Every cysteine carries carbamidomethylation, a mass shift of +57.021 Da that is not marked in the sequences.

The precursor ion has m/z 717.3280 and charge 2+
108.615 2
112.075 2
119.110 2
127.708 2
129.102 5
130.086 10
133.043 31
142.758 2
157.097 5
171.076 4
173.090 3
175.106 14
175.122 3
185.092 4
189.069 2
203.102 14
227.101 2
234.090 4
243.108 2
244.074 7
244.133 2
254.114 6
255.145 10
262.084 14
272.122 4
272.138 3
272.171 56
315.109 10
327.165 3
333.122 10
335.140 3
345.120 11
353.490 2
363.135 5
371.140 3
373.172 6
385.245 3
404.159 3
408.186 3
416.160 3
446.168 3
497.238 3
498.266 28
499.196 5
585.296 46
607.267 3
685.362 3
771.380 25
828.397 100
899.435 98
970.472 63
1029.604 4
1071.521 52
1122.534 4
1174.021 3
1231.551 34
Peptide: TTCTAAGWSPEPR
Confidence: high, 99%
Modified residues: only the fixed ones
Elemental formula: C60H92N18O21S
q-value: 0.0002
Order not fixed by the main ion series: P10-E11, P12-R13
Matched peaks: 828.397 [y7] | 899.435 [y8] | 970.472 [y9] | 272.171 [y2] | 1071.521 [y10] | 585.296 [y5] | 1231.551 [y11] | 133.043 [immonium C(cam)] | 498.266 [y4] | 771.380 [y6] | 203.102 [b2] | 175.106 [a2] | 262.084 [internal TC] | 345.120 [b3-H2O] | 333.122 [internal CTA] | 315.109 [internal CTA-H2O] | 255.145 [y2-NH3] | 244.074 [internal TC-H2O] | 363.135 [b3] | 234.090 [internal TC-CO] | 185.092 [b2-H2O] | 446.168 [b4-H2O] | 173.090 [internal TA] | 404.159 [internal CTAA] | 335.140 [a3] | 227.101 [internal PE]

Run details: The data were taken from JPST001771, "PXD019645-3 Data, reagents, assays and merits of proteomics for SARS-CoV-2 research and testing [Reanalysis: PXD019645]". Experimental condition: material: cells. Proteolysis was carried out with trypsin. What were the spectra measured on? Orbitrap Fusion Lumos.